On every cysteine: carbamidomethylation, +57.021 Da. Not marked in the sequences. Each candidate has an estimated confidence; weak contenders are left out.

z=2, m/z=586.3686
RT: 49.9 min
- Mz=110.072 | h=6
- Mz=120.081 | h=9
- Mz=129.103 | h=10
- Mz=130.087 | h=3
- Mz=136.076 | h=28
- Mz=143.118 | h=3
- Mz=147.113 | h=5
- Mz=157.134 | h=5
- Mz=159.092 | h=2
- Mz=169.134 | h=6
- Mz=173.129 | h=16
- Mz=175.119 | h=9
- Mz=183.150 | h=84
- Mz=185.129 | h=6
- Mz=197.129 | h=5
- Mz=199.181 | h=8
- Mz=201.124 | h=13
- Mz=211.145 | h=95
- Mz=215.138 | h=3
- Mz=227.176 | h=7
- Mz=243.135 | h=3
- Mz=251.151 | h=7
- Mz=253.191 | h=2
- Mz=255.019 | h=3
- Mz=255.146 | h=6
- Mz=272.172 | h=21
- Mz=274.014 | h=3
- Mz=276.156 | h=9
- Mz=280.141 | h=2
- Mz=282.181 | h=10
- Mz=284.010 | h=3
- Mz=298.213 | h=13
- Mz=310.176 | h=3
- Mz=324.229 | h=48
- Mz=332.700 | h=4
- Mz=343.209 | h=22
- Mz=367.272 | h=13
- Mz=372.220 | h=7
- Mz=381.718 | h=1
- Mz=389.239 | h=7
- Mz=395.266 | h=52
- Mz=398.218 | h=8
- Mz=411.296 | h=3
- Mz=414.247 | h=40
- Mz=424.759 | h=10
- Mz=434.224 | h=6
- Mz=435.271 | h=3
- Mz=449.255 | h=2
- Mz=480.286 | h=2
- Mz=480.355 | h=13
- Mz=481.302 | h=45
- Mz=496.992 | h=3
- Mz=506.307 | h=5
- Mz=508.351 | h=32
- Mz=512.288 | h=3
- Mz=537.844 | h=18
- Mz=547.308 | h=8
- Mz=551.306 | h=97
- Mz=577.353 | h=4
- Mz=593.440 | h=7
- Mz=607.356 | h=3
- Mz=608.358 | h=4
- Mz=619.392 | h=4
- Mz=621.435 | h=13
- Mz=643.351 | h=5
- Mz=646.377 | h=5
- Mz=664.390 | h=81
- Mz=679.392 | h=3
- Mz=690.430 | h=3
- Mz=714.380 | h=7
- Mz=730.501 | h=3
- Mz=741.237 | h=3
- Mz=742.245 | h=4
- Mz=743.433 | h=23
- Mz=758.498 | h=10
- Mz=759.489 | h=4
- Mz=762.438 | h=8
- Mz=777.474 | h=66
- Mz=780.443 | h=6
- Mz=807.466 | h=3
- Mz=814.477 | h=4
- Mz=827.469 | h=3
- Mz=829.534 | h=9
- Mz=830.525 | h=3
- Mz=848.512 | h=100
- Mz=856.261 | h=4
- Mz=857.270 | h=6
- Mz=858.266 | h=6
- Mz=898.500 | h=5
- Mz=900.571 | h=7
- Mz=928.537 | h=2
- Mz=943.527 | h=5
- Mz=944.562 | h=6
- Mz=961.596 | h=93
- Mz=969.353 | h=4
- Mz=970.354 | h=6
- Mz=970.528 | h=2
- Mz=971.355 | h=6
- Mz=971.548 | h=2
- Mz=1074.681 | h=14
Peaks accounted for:
110.072: immonium H
157.134: int LA-CO
175.119: y1
183.150: a2
185.129: int LA
199.181: int LL-CO
211.145: b2
227.176: int LL
251.151: int LH
255.146: y2-NH3
272.172: y2
276.156: y5^2+
280.141: int HAA
298.213: int LLA
324.229: b3
332.700: y6^2+
343.209: y3
367.272: a4
389.239: y7^2+
395.266: b4
411.296: int LLAL
414.247: y4
424.759: y8^2+
435.271: int ALLH
480.355: a5
481.302: y9^2+
508.351: b5
537.844: y10^2+
551.306: y5
593.440: a6
621.435: b6
664.390: y6
730.501: a7
758.498: b7
777.474: y7
829.534: b8
848.512: y8
900.571: b9
944.562: y9-NH3
961.596: y9
1074.681: y10
What it could be:
1. PLLALLHAAPR, probability 0.99
Modified residues: none | Elemental formula: C55H94N16O12 | Explained intensity: 77% | Source protein: Interleukin-17 receptor E (IL17RE, Q8NFR9) | Residues: 576-586 | Taxon: Homo sapiens | Measured neutral mass: 1170.723 Da

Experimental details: Derived from Homo sapiens. Fragmentation = HCD.